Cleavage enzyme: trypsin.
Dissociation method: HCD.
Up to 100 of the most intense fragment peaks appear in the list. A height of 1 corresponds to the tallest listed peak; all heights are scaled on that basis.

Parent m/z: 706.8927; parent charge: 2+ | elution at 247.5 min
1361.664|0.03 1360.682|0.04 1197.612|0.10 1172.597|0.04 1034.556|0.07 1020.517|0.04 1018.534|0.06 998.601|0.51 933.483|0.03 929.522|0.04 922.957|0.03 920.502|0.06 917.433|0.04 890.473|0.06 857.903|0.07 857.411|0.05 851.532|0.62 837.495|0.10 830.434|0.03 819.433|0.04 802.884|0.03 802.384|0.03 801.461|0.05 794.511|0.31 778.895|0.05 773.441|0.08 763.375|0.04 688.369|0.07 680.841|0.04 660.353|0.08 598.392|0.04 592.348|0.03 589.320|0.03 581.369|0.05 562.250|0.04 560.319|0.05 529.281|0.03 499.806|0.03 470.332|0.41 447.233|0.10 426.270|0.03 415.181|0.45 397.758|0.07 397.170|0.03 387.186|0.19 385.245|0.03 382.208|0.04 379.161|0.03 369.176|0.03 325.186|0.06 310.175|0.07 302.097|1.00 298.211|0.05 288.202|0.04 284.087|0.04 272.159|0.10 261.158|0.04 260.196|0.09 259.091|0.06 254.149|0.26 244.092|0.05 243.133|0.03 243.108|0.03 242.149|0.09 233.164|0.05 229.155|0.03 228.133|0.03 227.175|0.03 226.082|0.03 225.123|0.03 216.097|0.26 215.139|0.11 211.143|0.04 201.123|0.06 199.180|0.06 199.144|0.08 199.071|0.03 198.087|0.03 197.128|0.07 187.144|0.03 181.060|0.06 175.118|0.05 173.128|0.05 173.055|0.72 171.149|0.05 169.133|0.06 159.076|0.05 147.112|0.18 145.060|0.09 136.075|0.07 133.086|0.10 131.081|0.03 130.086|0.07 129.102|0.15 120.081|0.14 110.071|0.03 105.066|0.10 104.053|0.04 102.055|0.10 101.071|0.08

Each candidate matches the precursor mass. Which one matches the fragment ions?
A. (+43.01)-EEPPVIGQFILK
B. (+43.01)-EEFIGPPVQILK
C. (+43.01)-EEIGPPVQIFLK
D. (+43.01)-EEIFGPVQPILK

(+43.01)-EEIFGPVQPILK, candidate D. Matched b and y ions: 4 for A, 9 for B, 7 for C and 14 for D.

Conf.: almost certain, 99%
Peak annotations: 101.071 Imm-Q; 102.055 Imm-E; 120.081 Imm-F; 129.102 y1-H2O; 130.086 y1-NH3; 145.060 a1; 147.112 y1; 169.133 internal PV-CO; 173.055 b1; 197.128 internal PV; 199.180 internal IL-CO; 211.143 internal PI; 215.139 internal EI-CO; 225.123 internal EI-H2O; 227.175 internal IL; 228.133 internal VQ; 233.164 internal IF-CO; 243.133 internal EI; 254.149 internal GPV; 260.196 y2; 261.158 internal IF; 284.087 b2-H2O; 302.097 b2; 325.186 internal PVQ; 382.208 internal GPVQ; 387.186 a3; 397.170 b3-H2O; 397.758 y7++; 415.181 b3; 426.270 y8++; 470.332 y4; 499.806 y9++; 562.250 b4; 581.369 y5-NH3; 598.392 y5; 794.511 y7; 851.532 y8; 998.601 y9